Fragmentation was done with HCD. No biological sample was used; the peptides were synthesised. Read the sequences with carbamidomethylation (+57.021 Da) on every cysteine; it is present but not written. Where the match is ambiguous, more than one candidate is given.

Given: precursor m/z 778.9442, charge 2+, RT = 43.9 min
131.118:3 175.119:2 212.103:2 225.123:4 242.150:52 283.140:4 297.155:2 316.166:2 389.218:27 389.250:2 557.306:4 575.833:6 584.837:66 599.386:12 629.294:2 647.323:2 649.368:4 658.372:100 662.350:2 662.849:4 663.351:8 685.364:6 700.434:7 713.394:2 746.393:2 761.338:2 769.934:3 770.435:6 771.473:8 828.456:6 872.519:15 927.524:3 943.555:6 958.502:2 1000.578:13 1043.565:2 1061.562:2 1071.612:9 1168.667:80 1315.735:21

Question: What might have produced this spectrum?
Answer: LQFPAGATATPITIR
Chance of being right: 99%
Could also be: none found

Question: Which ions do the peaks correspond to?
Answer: y1 = 175.12, y3 = 389.25, y5 = 599.39, y6 = 700.43, y7 = 771.47, y8 = 872.52, y9 = 943.56, y10 = 1000.58, y11 = 1071.61, y12 = 1168.67, y12^2 = 584.84, y13 = 1315.74, y13^2 = 658.37, b2 = 242.15, b3 = 389.22, b5 = 557.31, b7 = 685.36, b10 = 958.50, y12-H2O^2 = 575.83, y13-H2O^2 = 649.37, y14-H2O^2 = 713.39, b2-NH3 = 225.12, p-H2O^2 = 769.93, p-NH3^2 = 770.44, internal PAGA = 297.16, internal FPA = 316.17

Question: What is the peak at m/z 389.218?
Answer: m/z 389.218 is assigned as b3, that is, the first 3 residues (LQF), charge 1+.

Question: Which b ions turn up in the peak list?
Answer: b2, b3, b5, b7 and b10.

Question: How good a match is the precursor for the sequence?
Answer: We calculate m/z 778.9434, so the error is +1.0 ppm.